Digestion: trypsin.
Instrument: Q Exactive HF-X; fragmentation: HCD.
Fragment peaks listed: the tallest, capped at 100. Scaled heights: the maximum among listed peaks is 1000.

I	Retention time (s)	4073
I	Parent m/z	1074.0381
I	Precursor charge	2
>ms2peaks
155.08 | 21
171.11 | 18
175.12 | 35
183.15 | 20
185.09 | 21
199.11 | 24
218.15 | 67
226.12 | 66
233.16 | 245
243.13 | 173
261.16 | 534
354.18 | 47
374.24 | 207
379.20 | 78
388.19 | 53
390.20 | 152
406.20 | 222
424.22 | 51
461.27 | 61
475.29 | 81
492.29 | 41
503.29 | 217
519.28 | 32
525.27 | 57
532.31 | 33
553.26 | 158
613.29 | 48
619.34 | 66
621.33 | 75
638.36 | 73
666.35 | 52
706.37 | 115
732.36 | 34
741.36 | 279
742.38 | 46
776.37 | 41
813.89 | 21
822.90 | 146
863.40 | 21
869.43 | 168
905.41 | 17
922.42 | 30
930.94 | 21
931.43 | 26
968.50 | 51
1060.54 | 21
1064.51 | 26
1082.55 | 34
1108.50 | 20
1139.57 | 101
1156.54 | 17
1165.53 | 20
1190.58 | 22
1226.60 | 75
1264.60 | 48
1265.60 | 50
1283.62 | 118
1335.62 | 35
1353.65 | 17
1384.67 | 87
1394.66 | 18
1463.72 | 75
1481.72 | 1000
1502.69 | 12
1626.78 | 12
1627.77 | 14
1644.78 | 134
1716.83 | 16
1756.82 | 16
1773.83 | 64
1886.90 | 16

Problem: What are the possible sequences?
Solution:
- LFIEYPTGSGNVYSSASGVAK (99%)

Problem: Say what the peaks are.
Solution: 171.11 (internal VA), 199.11 (internal PT), 218.15 (y2), 233.16 (a2), 243.13 (internal IE), 261.16 (b2), 374.24 (b3), 388.19 (internal IEY-H2O), 390.20 (internal FIE), 406.20 (internal IEY), 461.27 (y5), 475.29 (a4), 503.29 (b4), 532.31 (y6), 553.26 (internal FIEY), 619.34 (y7), 638.36 (a5), 666.35 (b5), 706.37 (y8), 732.36 (y16-H2O++), 741.36 (y16++), 813.89 (y17-H2O++), 822.90 (y17++), 869.43 (y9), 968.50 (y10), 1082.55 (y11), 1139.57 (y12), 1226.60 (y13), 1265.60 (y14-H2O), 1283.62 (y14), 1384.67 (y15), 1463.72 (y16-H2O), 1481.72 (y16), 1626.78 (y17-H2O), 1627.77 (y17-NH3), 1644.78 (y17), 1756.82 (b17-NH3), 1773.83 (b17), 1886.90 (y19)

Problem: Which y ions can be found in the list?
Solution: y2, y5, y6, y7, y8, y9, y10, y11, y12, y13, y14, y15, y16, y17 and y19.

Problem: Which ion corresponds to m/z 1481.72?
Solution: The peak at m/z 1481.72 is the ion y16, which here means the last 16 residues (PTGSGNVYSSASGVAK), charge 1+.

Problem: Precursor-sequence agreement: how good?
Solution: With a calculated m/z of 1074.0364, the error comes to +1.6 ppm.